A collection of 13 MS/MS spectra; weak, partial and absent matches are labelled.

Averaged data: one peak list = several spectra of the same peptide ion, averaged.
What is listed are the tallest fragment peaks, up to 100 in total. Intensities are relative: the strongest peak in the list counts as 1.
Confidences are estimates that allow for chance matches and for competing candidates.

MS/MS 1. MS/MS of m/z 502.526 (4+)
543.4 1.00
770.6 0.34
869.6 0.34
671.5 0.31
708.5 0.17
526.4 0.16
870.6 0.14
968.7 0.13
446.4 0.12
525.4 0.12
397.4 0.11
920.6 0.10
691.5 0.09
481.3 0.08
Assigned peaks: {"446.4": "y4", "543.4": "y5 +P", "671.5": "y6 +K", "770.6": "y7 +V", "869.6": "y8 +V", "968.7": "y9 +V", "525.4": "y5-18", "526.4": "y5-17", "870.6": "y8+i"}
Candidate: SMTQHNVGALVVVKPGQNK - 90%
Backbone bonds with an ion: 6 of 18

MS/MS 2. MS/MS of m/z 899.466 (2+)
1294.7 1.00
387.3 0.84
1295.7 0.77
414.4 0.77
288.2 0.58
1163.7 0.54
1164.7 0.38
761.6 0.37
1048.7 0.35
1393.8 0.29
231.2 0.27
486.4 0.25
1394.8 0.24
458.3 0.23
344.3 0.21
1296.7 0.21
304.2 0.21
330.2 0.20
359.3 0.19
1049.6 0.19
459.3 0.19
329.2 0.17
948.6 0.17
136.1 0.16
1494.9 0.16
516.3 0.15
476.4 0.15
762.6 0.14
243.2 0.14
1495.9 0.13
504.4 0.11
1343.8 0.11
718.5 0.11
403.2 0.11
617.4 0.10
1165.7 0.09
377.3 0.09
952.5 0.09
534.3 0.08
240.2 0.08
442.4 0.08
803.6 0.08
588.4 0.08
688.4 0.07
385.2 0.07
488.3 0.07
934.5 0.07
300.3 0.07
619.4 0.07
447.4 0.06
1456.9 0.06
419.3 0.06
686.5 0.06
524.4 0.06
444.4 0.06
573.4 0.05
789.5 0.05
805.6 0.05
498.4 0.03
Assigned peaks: {"414.4": "y4", "761.6": "y7 +LAY", "1048.7": "y9 +TW", "1163.7": "y10 +D", "1294.7": "y11 +M", "1393.8": "y12 +V", "1494.9": "y13 +T", "304.2": "b3 +VGF", "504.4": "b5 +TV", "573.4": "y10-18^2", "688.4": "y12-18^2", "387.3": "b4-18", "486.4": "b5-18", "617.4": "b6-18", "377.3": "a4", "476.4": "a5", "136.1": "immonium Y", "762.6": "y7+i", "1049.6": "y9+i", "1164.7": "y10+i", "1295.7": "y11+i", "1394.8": "y12+i", "1495.9": "y13+i"}
Candidate: VGFTVMDTWLAYAPVK - 90%
Backbone bonds with an ion: 7 of 15

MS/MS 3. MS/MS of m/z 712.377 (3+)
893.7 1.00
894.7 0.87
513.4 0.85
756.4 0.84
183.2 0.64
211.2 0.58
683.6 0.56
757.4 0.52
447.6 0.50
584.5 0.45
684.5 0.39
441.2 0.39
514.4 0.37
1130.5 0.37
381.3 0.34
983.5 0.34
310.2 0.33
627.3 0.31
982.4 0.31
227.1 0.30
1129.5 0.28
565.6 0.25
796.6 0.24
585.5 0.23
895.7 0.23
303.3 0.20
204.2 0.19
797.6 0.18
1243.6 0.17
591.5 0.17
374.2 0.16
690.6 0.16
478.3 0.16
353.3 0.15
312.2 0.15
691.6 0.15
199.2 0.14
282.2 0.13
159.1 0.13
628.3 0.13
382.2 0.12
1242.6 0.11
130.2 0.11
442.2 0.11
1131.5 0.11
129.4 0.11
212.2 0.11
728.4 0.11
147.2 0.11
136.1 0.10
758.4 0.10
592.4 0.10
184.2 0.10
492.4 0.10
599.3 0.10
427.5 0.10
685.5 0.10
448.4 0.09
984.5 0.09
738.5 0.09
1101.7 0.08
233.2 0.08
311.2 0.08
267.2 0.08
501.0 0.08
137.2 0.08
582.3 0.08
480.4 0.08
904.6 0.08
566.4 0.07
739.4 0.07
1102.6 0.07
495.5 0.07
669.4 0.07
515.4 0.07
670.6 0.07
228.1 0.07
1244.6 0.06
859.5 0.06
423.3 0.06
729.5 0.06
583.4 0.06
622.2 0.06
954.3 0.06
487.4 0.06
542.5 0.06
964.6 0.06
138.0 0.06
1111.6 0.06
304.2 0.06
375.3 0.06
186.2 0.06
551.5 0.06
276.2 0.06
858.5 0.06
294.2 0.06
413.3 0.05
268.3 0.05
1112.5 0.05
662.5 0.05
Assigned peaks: {"147.2": "y1 +K", "204.2": "y2 +G", "303.3": "y3 +V", "513.4": "y5 +PL", "584.5": "y6 +A", "683.6": "y7 +V", "796.6": "y8 +L", "893.7": "y9 +P", "447.6": "y9^2", "690.6": "y13^2", "312.2": "b3 +SSH", "441.2": "b4 +E", "627.3": "b5 +W", "756.4": "b6 +E", "427.5": "b7^2 +P", "982.4": "b8 +E", "1129.5": "b9 +F", "565.6": "b9^2", "1242.6": "b10 +L", "130.2": "y1-17", "186.2": "y2-18", "294.2": "b3-18", "423.3": "b4-18", "1111.6": "b9-18", "413.3": "a4", "599.3": "a5", "159.1": "immonium W", "442.2": "b4+i", "514.4": "y5+i", "585.5": "y6+i", "628.3": "b5+i", "757.4": "b6+i"}
Candidate: SSHEWEPEFLPLVAPLVGK - 99%
Backbone bonds with an ion: 15 of 18

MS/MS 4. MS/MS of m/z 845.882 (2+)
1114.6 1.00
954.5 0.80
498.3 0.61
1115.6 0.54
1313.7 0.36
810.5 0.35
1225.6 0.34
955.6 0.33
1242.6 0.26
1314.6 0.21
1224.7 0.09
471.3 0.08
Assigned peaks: {"498.3": "y4", "810.5": "y7 +LAQ", "954.5": "y9 +GS", "1114.6": "y10 +C(+57.02)", "1242.6": "y11 +Q", "1313.7": "y12 +A", "1224.7": "y11-18", "1225.6": "y11-17", "955.6": "y9+i", "1115.6": "y10+i", "1314.6": "y12+i"}
Candidate: TFEAQC(+57.02)GSLAQYGMK - 90%
Backbone bonds with an ion: 6 of 14

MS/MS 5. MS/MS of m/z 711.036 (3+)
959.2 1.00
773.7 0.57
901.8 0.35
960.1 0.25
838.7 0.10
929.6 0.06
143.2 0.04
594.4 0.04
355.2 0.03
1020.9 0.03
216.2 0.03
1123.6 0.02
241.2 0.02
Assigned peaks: {"773.7": "y15^2", "901.8": "y17^2 +QQ", "959.2": "y18^2 +D", "929.6": "b8-17"}
Candidate: TLDQQC(+57.02)TVTRPGLASIASGR - 60%

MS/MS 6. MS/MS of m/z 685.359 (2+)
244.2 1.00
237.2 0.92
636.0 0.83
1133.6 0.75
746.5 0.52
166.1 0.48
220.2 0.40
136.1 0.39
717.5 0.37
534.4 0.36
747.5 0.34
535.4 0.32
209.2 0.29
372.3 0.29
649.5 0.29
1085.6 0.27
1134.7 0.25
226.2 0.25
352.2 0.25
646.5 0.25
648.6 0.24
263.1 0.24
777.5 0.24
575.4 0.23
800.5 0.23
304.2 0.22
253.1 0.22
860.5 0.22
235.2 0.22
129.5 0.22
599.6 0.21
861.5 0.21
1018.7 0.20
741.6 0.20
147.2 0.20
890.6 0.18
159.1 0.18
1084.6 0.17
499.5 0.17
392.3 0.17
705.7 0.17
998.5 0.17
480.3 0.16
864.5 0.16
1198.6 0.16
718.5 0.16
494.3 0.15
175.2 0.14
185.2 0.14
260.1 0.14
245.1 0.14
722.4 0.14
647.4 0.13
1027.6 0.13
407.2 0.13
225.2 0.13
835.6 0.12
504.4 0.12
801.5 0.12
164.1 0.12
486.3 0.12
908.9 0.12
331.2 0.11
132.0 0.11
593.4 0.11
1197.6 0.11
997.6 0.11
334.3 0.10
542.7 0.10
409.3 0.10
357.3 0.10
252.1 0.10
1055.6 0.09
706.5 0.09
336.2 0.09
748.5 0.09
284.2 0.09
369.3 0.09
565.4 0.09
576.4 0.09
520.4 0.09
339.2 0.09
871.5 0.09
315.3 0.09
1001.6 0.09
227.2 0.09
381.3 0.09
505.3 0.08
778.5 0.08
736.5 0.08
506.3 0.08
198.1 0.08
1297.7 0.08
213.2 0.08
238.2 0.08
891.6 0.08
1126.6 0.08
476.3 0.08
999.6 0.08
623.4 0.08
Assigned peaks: {"147.2": "y1 +K", "244.2": "y2 +P", "315.3": "y3 +A", "372.3": "y4 +G", "535.4": "y5 +Y", "777.5": "y7 +EL", "890.6": "y8 +I", "1018.7": "y9 +Q", "1133.6": "y10 +D", "636.0": "y11^2 +H", "237.2": "b2 +VH", "352.2": "b3 +D", "480.3": "b4 +Q", "593.4": "b5 +I", "722.4": "b6 +E", "835.6": "b7 +L", "998.5": "b8 +Y", "1055.6": "b9 +G", "1126.6": "b10 +A", "226.2": "y2-18", "1001.6": "y9-17", "334.3": "b3-18", "575.4": "b5-18", "209.2": "a2", "565.4": "a5", "136.1": "immonium Y", "778.5": "y7+i", "891.6": "y8+i", "999.6": "b8+i", "1134.7": "y10+i"}
Candidate: VHDQIELYGAPK - 99%
Backbone bonds with an ion: 11 of 11

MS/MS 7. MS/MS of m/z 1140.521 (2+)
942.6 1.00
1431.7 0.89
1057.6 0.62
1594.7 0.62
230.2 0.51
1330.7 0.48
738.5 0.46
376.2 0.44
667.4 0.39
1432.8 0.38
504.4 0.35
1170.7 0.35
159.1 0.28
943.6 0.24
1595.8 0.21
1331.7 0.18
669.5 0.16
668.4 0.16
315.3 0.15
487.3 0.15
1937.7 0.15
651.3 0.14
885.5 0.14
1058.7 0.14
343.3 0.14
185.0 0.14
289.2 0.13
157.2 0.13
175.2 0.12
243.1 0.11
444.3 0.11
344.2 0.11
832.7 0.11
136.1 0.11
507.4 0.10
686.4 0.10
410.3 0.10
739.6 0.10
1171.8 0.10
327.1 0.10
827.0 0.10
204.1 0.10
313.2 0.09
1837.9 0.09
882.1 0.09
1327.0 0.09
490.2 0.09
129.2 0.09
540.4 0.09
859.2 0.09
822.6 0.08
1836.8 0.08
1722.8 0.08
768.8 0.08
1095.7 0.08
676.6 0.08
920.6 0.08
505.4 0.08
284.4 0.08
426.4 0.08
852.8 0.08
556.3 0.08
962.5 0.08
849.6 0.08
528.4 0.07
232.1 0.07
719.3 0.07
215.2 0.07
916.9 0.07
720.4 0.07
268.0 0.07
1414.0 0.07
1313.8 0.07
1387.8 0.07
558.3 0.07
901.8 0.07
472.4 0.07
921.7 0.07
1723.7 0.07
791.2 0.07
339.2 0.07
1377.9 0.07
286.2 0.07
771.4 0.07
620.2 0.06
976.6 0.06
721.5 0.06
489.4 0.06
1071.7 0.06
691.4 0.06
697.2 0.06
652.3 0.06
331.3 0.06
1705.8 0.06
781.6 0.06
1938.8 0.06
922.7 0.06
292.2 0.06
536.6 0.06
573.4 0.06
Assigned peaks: {"175.2": "y1 +R", "232.1": "y2 +G", "289.2": "y3 +G", "376.2": "y4 +S", "504.4": "y5 +Q", "667.4": "y6 +Y", "738.5": "y7 +A", "885.5": "y8 +F", "942.6": "y9 +G", "1057.6": "y10 +D", "1170.7": "y11 +L", "1330.7": "y12 +C(+57.02)", "1431.7": "y13 +T", "1594.7": "y14 +Y", "1722.8": "y15 +Q", "1836.8": "y16 +N", "159.1": "b2 +SA", "230.2": "b3 +A", "343.3": "b4 +I", "444.3": "b5 +T", "558.3": "b6 +N", "686.4": "b7 +Q", "849.6": "b8 +Y", "157.2": "y1-18", "215.2": "y2-17", "487.3": "y5-17", "1705.8": "y15-17", "426.4": "b5-18", "540.4": "b6-18", "669.5": "b7-17", "315.3": "a4", "136.1": "immonium Y", "505.4": "y5+i", "739.6": "y7+i", "943.6": "y9+i", "1058.7": "y10+i", "1171.8": "y11+i", "1331.7": "y12+i", "1432.8": "y13+i", "1723.7": "y15+i", "1837.9": "y16+i"}
Candidate: SAAITNQYTC(+57.02)LDGFAYQSGGR - 99%
Backbone bonds with an ion: 19 of 20

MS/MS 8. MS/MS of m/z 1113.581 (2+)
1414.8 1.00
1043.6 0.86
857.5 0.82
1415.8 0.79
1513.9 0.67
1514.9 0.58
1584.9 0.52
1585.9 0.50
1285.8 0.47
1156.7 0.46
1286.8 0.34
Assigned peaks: {"857.5": "y7", "1043.6": "y9 +SV", "1156.7": "y10 +L", "1285.8": "y11 +E", "1414.8": "y12 +E", "1513.9": "y13 +V", "1584.9": "y14 +A", "1286.8": "y11+i", "1415.8": "y12+i", "1514.9": "y13+i"}
Candidate: VNVSELAVEELSVSEYLAFK - 90%
Backbone bonds with an ion: 7 of 19

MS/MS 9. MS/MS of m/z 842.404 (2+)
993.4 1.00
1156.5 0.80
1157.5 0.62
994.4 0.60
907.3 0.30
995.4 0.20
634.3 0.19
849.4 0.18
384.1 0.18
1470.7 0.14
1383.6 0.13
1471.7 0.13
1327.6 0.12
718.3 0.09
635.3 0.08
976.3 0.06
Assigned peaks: {"634.3": "y5", "849.4": "y8 +GSA", "993.4": "y10 +SG", "1156.5": "y11 +Y", "1383.6": "y14 +GGL", "1470.7": "y15 +S", "976.3": "y10-17", "994.4": "y10+i", "1157.5": "y11+i", "1471.7": "y15+i"}
Candidate: VNSGGLYSGGSAQMVEK - 90%
Backbone bonds with an ion: 6 of 16

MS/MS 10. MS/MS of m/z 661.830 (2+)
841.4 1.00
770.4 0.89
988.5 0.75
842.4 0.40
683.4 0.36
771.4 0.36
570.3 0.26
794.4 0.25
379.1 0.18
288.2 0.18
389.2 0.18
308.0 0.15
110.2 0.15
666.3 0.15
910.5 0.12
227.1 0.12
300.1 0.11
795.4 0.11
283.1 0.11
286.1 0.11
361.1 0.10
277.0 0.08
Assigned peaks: {"288.2": "y2 +LR", "683.4": "y6", "770.4": "y7 +S", "841.4": "y8 +A", "988.5": "y9 +F", "666.3": "y6-17", "771.4": "y7+i", "842.4": "y8+i"}
Candidate: SSC(+57.02)FASNPIALR - 90%
Backbone bonds with an ion: 5 of 11

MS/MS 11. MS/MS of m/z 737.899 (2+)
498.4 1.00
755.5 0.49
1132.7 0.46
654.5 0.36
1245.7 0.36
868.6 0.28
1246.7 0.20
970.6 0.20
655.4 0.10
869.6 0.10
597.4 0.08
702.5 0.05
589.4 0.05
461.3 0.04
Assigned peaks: {"498.4": "y4", "597.4": "y5 +V", "654.5": "y6 +G", "755.5": "y7 +T", "868.6": "y8 +L", "1132.7": "y10 +YT", "1245.7": "y11 +L", "589.4": "b5-18", "702.5": "b6-18", "655.4": "y6+i", "869.6": "y8+i", "1246.7": "y11+i"}
Candidate: TQLYTLTGVPPER - 99%
Backbone bonds with an ion: 7 of 12

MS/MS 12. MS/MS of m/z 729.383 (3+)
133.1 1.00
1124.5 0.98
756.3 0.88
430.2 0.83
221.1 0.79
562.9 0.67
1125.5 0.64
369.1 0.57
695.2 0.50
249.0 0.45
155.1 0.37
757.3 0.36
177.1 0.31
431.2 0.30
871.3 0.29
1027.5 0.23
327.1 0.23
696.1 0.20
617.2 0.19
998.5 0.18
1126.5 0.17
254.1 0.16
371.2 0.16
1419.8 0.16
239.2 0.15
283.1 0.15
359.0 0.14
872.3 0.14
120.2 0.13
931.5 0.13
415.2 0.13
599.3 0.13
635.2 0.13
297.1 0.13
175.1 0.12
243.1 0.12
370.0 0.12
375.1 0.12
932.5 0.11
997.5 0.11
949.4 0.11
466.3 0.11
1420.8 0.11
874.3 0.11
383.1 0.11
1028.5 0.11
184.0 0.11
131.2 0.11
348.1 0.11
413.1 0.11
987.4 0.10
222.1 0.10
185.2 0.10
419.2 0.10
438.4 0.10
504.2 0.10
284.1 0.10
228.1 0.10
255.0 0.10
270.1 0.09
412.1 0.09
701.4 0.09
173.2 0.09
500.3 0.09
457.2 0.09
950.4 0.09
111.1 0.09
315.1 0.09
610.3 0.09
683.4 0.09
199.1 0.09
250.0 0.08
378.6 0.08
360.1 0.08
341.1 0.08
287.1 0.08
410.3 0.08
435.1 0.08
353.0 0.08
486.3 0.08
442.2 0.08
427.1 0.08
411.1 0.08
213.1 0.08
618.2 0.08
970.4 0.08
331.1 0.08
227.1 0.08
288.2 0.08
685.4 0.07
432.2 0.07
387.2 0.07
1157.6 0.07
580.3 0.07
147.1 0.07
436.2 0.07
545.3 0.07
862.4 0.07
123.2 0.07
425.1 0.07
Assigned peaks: {"147.1": "y1 +K", "430.2": "y4 +PSV", "545.3": "y5 +D", "756.3": "y7 +PN", "871.3": "y8 +D", "970.4": "y9 +V", "1027.5": "y10 +G", "1124.5": "y11 +P", "562.9": "y11^2", "249.0": "b2 +TF", "348.1": "b3 +V", "635.2": "b6 +SSI", "862.4": "b8 +LN", "949.4": "b9 +S", "580.3": "b11^2 +LP", "228.1": "y2-18", "315.1": "y3-18", "331.1": "b3-17", "504.2": "b5-18", "931.5": "b9-18", "221.1": "a2", "431.2": "y4+i", "757.3": "y7+i", "872.3": "y8+i", "1028.5": "y10+i", "1125.5": "y11+i"}
Candidate: TFVSSILNSLPGVDPNDPSVK - 99%
Backbone bonds with an ion: 13 of 20

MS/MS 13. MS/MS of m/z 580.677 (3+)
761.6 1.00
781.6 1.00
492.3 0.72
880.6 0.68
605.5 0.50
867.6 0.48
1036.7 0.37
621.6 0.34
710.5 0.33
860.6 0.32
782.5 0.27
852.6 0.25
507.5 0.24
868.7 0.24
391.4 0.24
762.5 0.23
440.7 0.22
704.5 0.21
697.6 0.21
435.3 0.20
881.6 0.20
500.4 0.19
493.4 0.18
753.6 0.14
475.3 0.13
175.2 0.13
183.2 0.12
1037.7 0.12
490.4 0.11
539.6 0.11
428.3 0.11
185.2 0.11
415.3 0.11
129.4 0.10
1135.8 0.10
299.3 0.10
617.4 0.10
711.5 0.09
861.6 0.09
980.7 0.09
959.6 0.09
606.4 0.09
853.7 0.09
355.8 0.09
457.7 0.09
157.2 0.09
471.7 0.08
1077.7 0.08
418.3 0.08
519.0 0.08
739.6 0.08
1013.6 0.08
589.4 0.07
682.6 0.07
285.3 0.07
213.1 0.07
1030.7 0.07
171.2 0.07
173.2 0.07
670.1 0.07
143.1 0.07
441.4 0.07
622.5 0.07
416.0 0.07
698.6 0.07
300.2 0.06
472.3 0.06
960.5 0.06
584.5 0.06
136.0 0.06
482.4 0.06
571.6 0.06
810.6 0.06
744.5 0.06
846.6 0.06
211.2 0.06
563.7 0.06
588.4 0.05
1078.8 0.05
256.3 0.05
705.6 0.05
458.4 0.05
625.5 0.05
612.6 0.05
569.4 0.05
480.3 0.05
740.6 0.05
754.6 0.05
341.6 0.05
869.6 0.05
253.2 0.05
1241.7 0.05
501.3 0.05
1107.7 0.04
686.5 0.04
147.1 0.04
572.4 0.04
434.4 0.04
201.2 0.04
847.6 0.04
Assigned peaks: {"175.2": "y1 +R", "435.3": "y3 +PY", "492.3": "y4 +G", "605.5": "y5 +I", "704.5": "y6 +V", "761.6": "y7 +G", "860.6": "y8 +V", "959.6": "y9 +V", "480.3": "y9^2", "1030.7": "y10 +A", "500.4": "b4", "299.3": "b5^2 +P", "710.5": "b6 +I", "355.8": "b6^2", "781.6": "b7 +A", "391.4": "b7^2", "880.6": "b8 +V", "440.7": "b8^2", "490.4": "b9^2 +V", "1036.7": "b10 +G", "519.0": "b10^2", "1135.8": "b11 +V", "157.2": "y1-18", "418.3": "y3-17", "475.3": "y4-17", "588.4": "y5-17", "686.5": "y6-18", "744.5": "y7-17", "482.4": "b4-18", "569.4": "a5", "682.6": "a6", "753.6": "a7", "493.4": "y4+i", "501.3": "b4+i", "606.4": "y5+i", "705.6": "y6+i", "711.5": "b6+i", "762.5": "y7+i", "782.5": "b7+i", "861.6": "y8+i", "881.6": "b8+i", "960.5": "y9+i", "1037.7": "b10+i"}
Candidate: RIETPIAVVGVIGPYR - 99%
Backbone bonds with an ion: 11 of 15

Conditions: Species of origin: Zea mays. Ion dissociation was performed by HCD. The fragment scans are low resolution (about ±0.5 m/z).